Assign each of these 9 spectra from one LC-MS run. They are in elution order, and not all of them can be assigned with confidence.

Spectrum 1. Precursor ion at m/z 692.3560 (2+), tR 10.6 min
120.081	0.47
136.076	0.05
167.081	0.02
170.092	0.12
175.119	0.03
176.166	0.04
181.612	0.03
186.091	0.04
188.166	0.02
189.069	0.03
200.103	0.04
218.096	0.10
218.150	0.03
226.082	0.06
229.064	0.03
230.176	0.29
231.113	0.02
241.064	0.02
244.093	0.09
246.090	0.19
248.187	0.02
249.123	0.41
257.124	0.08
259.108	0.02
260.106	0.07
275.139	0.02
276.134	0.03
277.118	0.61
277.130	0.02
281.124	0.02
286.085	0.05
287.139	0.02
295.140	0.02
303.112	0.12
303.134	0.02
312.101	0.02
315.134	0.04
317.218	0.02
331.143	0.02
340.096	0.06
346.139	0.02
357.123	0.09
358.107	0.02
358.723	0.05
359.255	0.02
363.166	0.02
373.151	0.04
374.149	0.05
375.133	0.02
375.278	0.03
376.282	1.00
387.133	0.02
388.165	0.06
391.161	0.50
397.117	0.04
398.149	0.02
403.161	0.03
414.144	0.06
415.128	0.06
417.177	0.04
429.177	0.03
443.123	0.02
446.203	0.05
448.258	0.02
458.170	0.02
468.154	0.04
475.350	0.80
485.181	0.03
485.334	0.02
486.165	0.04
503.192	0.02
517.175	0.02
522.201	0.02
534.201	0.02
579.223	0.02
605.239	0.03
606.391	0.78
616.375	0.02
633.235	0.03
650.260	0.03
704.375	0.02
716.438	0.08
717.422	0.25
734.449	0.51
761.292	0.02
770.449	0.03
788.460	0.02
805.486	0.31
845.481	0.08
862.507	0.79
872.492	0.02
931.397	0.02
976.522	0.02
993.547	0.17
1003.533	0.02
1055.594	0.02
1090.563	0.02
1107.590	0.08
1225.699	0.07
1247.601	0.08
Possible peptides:
#1 FENMGAQMVK[TMT6plex], probability 99%
PTMs: a TMT 6/10/11-plex tag on K10 | Protein match: Chaperonin GroEL (groEL, P0A6F7)
Explained peaks: 120.081 = Imm-F; 189.069 = internal-MG; 200.103 = internal-AQ; 218.096 = internal-NM-CO; 226.082 = internal-EN-H2O; 244.093 = internal-EN; 246.090 = internal-NM; 249.123 = a2; 257.124 = internal-GAQ; 259.108 = b2-H2O; 260.106 = internal-QM; 277.118 = b2; 303.112 = internal-NMG; 331.143 = internal-AQM; 357.123 = internal-ENM-H2O; 359.255 = y1-NH3; 363.166 = a3; 373.151 = b3-H2O; 374.149 = internal-NMGA; 375.133 = internal-ENM; 376.282 = y1; 388.165 = internal-MGAQ; 391.161 = b3; 475.350 = y2; 522.201 = b4; 579.223 = b5; 606.391 = y3; 633.235 = b6-NH3; 650.260 = b6; 716.438 = y4-H2O; 717.422 = y4-NH3; 734.449 = y4; 761.292 = b7-NH3; 788.460 = y5-NH3; 805.486 = y5; 845.481 = y6-NH3; 862.507 = y6; 976.522 = y7-NH3; 993.547 = y7; 1090.563 = y8-NH3; 1107.590 = y8

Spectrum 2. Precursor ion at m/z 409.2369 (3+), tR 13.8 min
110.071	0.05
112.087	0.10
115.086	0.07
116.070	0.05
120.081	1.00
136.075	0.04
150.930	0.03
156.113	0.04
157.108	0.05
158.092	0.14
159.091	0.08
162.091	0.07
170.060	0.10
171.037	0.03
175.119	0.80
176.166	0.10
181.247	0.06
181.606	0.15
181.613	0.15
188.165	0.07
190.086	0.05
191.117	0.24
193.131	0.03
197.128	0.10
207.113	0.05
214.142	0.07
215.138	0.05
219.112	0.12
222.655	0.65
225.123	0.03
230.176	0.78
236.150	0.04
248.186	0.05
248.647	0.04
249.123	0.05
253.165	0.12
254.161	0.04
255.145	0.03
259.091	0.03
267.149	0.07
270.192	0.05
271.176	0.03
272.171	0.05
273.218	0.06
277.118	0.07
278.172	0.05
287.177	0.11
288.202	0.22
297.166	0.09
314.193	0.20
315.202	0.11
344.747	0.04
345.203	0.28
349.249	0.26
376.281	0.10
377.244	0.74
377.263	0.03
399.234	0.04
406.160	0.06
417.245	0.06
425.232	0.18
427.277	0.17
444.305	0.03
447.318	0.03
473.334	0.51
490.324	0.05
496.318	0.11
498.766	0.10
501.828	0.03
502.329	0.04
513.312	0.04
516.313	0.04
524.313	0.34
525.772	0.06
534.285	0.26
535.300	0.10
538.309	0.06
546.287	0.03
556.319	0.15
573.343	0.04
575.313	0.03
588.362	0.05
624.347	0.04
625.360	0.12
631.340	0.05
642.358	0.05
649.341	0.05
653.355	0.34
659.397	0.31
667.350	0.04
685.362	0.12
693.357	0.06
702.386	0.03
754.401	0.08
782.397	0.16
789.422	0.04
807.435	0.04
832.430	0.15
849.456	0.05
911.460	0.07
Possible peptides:
#1 [TMT6plex]-FFEEIRR, probability 95%
PTMs: a TMT 6/10/11-plex tag on the N-terminus | Protein match: Integration host factor subunit alpha (ihfA, P0A6X9)
Explained peaks: 112.087 = Imm-R-NH3; 120.081 = Imm-F; 157.108 = y1-H2O; 158.092 = y1-NH3; 175.119 = y1; 214.142 = y3-NH3^2; 222.655 = y3^2; 249.123 = internal-FE-CO; 259.091 = internal-EE; 270.192 = internal-IR; 277.118 = internal-FE; 278.172 = y4-H2O^2; 287.177 = y4^2; 314.193 = y2-NH3; 349.249 = a1; 377.244 = b1; 399.234 = internal-EIR; 406.160 = internal-FEE; 425.232 = y6^2; 427.277 = y3-NH3; 444.305 = y3; 496.318 = a2; 524.313 = b2; 556.319 = y4-NH3; 573.343 = y4; 625.360 = a3; 653.355 = b3; 685.362 = y5-NH3; 702.386 = y5; 754.401 = a4; 782.397 = b4; 832.430 = y6-NH3; 849.456 = y6

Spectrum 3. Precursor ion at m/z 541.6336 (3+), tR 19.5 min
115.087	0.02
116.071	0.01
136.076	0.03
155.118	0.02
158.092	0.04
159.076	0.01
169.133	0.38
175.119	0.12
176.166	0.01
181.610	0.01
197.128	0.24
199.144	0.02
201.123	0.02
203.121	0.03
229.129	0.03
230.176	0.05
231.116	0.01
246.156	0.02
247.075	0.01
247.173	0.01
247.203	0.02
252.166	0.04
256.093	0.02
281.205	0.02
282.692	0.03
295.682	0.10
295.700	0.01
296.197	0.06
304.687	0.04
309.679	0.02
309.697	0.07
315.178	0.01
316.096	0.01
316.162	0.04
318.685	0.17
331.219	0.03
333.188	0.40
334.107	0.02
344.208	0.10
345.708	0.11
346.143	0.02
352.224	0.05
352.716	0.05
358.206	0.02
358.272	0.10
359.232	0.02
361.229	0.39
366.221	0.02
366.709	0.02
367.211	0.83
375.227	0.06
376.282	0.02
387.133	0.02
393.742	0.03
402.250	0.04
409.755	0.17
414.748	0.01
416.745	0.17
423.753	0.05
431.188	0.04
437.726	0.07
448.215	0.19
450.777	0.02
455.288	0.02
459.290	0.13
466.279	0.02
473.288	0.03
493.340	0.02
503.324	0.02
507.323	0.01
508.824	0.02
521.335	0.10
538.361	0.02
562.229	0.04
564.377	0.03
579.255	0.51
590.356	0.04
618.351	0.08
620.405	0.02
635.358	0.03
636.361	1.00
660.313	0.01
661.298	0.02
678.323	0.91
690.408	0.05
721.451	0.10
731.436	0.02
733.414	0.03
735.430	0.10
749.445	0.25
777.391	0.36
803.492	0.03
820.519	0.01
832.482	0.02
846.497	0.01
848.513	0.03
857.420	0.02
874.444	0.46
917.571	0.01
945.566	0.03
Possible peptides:
#1 [TMT6plex]-KYDIPVVMDSAR, probability 85%
#2 K[TMT6plex]YDIPVVMDSAR, probability 15%
PTMs: a TMT 6/10/11-plex tag on the N-terminus | Protein match: Tryptophanase (tnaA, Q8XB34)
Explained peaks, taking the likeliest candidate: 136.076 = Imm-Y; 158.092 = y1-NH3; 159.076 = internal-SA; 169.133 = internal-PV-CO; 175.119 = y1; 197.128 = internal-PV; 199.144 = internal-VV; 203.121 = internal-VM-CO; 229.129 = y2-NH3; 231.116 = internal-VM; 246.156 = y2; 247.075 = internal-MD; 252.166 = b2-H2O^2; 296.197 = internal-PVV; 309.679 = b3-H2O^2; 315.178 = y3-H2O; 316.096 = internal-MDS-H2O; 316.162 = y3-NH3; 318.685 = b3^2; 333.188 = y3; 334.107 = internal-MDS; 346.143 = internal-VMD; 358.272 = b1; 366.221 = b4-H2O^2; 366.709 = b4-NH3^2; 375.227 = b4^2; 414.748 = b5-H2O^2; 423.753 = b5^2; 431.188 = y4-NH3; 437.726 = y8^2; 448.215 = y4; 473.288 = b6^2; 493.340 = a2; 503.324 = b2-H2O; 521.335 = b2; 562.229 = y5-NH3; 579.255 = y5; 618.351 = b3-H2O; 636.361 = b3; 660.313 = y6-H2O; 661.298 = y6-NH3; 678.323 = y6; 721.451 = a4; 731.436 = b4-H2O; 749.445 = b4; 777.391 = y7; 846.497 = b5; 857.420 = y8-NH3; 874.444 = y8; 917.571 = a6; 945.566 = b6

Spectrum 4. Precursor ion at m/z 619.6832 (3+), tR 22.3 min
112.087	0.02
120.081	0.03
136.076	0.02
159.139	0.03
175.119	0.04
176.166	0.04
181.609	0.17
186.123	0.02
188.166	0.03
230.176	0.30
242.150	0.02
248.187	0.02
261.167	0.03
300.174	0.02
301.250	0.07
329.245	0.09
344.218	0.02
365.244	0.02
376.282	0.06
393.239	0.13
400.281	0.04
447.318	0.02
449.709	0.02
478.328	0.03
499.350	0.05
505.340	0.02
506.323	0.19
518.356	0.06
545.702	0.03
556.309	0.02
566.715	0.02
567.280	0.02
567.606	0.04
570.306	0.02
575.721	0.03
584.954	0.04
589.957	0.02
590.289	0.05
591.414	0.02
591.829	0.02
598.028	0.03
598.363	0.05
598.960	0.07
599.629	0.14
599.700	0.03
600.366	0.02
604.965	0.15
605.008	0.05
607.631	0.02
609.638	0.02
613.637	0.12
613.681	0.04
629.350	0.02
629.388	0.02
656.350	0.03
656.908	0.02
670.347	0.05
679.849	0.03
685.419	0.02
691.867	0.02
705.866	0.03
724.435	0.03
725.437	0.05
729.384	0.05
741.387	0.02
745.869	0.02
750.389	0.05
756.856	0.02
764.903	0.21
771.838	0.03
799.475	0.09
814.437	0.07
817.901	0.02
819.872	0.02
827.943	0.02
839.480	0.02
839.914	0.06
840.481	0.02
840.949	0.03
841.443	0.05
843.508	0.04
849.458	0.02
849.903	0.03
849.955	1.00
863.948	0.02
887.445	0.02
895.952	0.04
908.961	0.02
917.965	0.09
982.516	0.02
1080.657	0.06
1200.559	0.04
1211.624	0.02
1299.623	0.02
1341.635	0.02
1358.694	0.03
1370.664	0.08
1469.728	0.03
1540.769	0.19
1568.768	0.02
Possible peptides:
#1 [TMT6plex]-VAVFTQGANAEAAK[TMT6plex] with a sodium ion in place of a proton (+21.982 Da); the site is not settled, probability 40%
Explained peaks: 120.081 = Imm-F; 301.250 = a1; 329.245 = b1; 376.282 = y1; 400.281 = b2; 447.318 = y2; 499.350 = b3; 518.356 = y3; 613.681 = precursor-H2O^3; 679.849 = y11^2; 729.384 = y12^2; 764.903 = y13^2; 982.516 = y8; 1211.624 = y10; 1341.635 = y11-NH3; 1358.694 = y11

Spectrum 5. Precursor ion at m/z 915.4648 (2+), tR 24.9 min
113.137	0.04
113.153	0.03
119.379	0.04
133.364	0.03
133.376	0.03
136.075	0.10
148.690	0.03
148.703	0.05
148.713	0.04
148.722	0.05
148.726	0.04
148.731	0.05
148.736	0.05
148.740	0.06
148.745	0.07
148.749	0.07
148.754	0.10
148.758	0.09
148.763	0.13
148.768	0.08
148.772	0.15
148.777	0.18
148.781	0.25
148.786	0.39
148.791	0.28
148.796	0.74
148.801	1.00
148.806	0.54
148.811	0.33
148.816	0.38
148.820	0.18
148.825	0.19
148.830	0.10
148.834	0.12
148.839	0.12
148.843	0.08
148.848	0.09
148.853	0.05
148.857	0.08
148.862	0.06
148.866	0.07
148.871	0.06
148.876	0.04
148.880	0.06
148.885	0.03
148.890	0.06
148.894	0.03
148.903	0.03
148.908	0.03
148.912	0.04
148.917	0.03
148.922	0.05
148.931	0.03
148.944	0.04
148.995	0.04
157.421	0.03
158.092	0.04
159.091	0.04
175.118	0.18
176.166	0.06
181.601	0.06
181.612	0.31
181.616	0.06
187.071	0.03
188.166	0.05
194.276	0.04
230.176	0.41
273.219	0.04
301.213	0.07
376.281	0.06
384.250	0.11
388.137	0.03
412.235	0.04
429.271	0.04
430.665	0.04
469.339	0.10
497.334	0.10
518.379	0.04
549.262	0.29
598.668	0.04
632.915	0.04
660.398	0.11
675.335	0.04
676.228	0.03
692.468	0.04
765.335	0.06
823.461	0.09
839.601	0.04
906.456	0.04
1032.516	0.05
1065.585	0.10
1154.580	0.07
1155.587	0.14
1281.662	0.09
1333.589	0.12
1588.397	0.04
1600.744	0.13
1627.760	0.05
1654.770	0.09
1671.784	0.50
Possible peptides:
#1 [TMT6plex]-PGLYYIETDSTGER, probability 65%
Explained peaks: 136.075 = Imm-Y; 158.092 = y1-NH3; 175.118 = y1; 384.250 = b2; 469.339 = a3; 497.334 = b3; 549.262 = y5; 660.398 = b4; 765.335 = y7; 823.461 = b5; 906.456 = precursor-H2O^2; 1065.585 = b7; 1281.662 = b9; 1333.589 = y11

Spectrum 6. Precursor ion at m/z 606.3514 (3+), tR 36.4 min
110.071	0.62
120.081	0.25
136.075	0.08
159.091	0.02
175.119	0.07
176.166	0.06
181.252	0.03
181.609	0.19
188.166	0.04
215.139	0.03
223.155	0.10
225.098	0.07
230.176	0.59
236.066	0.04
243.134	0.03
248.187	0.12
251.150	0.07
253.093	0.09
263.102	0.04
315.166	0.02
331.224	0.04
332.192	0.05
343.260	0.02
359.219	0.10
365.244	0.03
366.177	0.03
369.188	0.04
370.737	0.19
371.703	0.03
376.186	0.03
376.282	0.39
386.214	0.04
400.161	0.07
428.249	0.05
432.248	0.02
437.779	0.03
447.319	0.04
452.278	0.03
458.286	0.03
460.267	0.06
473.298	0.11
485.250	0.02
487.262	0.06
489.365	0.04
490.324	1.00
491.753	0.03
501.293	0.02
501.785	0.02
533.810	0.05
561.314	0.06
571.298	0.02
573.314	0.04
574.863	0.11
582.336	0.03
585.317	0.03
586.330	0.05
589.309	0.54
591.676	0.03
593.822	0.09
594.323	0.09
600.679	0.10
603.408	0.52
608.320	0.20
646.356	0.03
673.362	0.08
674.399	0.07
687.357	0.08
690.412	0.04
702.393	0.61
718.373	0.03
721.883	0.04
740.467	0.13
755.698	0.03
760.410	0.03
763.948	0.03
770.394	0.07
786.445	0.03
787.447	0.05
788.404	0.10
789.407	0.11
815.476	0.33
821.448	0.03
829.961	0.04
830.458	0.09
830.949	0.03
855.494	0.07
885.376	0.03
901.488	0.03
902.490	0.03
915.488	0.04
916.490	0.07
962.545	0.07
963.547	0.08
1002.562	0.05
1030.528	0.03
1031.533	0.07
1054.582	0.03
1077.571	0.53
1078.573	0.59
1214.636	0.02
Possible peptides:
#1 [TMT6plex]-ETEIIFDHINK[TMT6plex], probability 99%
PTMs: a TMT 6/10/11-plex tag on the N-terminus and a TMT 6/10/11-plex tag on K11 | Protein match: Thioredoxin reductase (trxB, P0A9P5)
Explained peaks: 110.071 = Imm-H; 120.081 = Imm-F; 215.139 = internal-EI-CO; 223.155 = internal-HI-CO; 225.098 = internal-DH-CO; 243.134 = internal-EI; 251.150 = internal-HI; 253.093 = internal-DH; 263.102 = internal-FD; 331.224 = a1; 359.219 = b1; 366.177 = internal-DHI; 370.737 = y4^2; 376.186 = internal-IFD; 376.282 = y1; 400.161 = internal-FDH; 428.249 = y5^2; 460.267 = b2; 473.298 = y2-NH3; 490.324 = y2; 501.785 = y6^2; 561.314 = a3; 571.298 = b3-H2O; 589.309 = b3; 600.679 = precursor-NH3^3; 603.408 = y3; 674.399 = a4; 702.393 = b4; 740.467 = y4; 815.476 = b5; 855.494 = y5; 962.545 = b6; 963.547 = b6+i; 1002.562 = y6; 1077.571 = b7; 1078.573 = b7+i; 1214.636 = b8

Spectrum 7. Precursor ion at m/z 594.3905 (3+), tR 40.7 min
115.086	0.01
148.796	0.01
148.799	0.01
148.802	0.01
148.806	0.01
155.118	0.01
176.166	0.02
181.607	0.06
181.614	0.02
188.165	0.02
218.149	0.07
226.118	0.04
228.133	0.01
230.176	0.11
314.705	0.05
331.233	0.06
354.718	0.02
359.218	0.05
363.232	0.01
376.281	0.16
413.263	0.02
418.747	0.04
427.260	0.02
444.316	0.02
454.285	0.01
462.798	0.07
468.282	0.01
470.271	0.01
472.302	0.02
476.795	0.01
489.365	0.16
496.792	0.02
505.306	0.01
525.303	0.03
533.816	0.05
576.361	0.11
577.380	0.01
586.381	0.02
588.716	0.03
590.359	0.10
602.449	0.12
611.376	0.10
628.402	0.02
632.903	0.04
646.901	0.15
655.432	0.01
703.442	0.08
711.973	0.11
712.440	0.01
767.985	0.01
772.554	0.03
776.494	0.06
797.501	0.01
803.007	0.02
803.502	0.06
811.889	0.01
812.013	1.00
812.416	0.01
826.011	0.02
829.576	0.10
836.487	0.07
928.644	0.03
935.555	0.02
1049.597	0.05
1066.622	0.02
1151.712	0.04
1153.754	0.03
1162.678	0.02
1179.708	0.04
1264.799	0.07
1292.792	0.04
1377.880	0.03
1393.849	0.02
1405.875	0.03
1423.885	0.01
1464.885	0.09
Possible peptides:
#1 [TMT6plex]-EIRPQVGGIIIK[TMT6plex], probability 99%
PTMs: a TMT 6/10/11-plex tag on the N-terminus and a TMT 6/10/11-plex tag on K12 | Protein match: Multidrug resistance protein MdtE (mdtE, Q8X4L0)
Explained peaks: 226.118 = internal-PQ; 228.133 = internal-QV; 314.705 = b3^2; 354.718 = b4-NH3^2; 359.218 = b1; 363.232 = b4^2; 376.281 = y1; 418.747 = b5-NH3^2; 427.260 = b5^2; 454.285 = b2-H2O; 468.282 = b6-NH3^2; 472.302 = b2; 476.795 = b6^2; 489.365 = y2; 496.792 = b7-NH3^2; 505.306 = b7^2; 525.303 = b8-NH3^2; 533.816 = b8^2; 577.380 = y9^2; 588.716 = precursor-NH3^3; 590.359 = b9^2; 602.449 = y3; 611.376 = b3-NH3; 628.402 = b3; 646.901 = b10^2; 655.432 = y10^2; 703.442 = b11^2; 711.973 = y11^2; 772.554 = y5; 829.576 = y6; 836.487 = b5-NH3; 928.644 = y7; 935.555 = b6-NH3; 1049.597 = b8-NH3; 1066.622 = b8; 1151.712 = a9; 1153.754 = y9; 1162.678 = b9-NH3; 1179.708 = b9; 1264.799 = a10; 1292.792 = b10; 1377.880 = a11; 1405.875 = b11

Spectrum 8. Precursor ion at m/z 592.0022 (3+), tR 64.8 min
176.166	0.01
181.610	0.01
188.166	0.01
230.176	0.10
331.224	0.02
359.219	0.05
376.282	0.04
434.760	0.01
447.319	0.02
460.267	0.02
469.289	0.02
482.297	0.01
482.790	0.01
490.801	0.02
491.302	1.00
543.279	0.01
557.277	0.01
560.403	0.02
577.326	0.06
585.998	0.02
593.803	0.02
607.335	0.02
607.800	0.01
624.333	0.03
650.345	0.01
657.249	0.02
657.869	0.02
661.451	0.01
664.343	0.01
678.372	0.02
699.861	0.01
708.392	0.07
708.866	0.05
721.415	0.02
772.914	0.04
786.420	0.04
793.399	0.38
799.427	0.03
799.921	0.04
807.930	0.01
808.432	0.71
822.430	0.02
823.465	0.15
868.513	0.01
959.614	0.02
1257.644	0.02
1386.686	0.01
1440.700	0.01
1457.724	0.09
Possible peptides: not identified

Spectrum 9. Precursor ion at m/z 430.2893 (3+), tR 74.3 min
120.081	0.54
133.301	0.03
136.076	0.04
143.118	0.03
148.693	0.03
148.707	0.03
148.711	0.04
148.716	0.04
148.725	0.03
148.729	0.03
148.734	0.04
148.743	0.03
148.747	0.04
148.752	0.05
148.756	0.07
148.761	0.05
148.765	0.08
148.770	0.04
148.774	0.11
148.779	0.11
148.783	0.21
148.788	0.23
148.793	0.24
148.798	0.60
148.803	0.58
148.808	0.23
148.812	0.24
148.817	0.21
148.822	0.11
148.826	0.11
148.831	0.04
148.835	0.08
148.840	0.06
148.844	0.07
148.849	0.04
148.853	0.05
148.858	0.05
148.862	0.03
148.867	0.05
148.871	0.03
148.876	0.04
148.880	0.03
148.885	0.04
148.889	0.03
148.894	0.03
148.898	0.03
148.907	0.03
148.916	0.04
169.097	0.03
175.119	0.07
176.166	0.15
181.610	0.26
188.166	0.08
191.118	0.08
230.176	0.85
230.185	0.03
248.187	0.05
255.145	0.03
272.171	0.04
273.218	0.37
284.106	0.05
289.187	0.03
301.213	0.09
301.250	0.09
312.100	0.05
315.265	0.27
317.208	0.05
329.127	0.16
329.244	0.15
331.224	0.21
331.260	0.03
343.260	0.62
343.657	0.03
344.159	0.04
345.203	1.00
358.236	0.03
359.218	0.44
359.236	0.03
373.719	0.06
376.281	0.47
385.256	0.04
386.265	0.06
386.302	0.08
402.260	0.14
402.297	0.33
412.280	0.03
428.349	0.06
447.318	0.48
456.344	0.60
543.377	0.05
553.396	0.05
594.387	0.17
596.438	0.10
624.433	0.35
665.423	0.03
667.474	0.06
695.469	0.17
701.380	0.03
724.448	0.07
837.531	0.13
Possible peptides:
#1 [TMT6plex]-LLPAAFAK[TMT6plex], probability 99%
PTMs: a TMT 6/10/11-plex tag on the N-terminus and a TMT 6/10/11-plex tag on K8 | Protein match: Glutamate/gamma-aminobutyrate antiporter (gadC, P58229)
Explained peaks: 120.081 = Imm-F; 289.187 = y3-NH3^2; 315.265 = a1; 343.260 = b1; 376.281 = y1; 428.349 = a2; 447.318 = y2; 456.344 = b2; 553.396 = b3; 594.387 = y3; 596.438 = a4; 624.433 = b4; 665.423 = y4; 667.474 = a5; 695.469 = b5

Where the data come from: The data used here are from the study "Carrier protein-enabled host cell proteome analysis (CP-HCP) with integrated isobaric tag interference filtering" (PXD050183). This one is from Escherichia coli. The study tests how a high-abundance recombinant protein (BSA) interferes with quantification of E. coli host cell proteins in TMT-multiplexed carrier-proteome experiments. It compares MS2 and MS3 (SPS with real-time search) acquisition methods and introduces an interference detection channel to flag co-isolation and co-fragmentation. Sample conditions: strain: DH5-alpha; material: cell lysate digest; medium: LB broth. Peptides were produced with trypsin as the protease. Instrument: Orbitrap Fusion, HCD.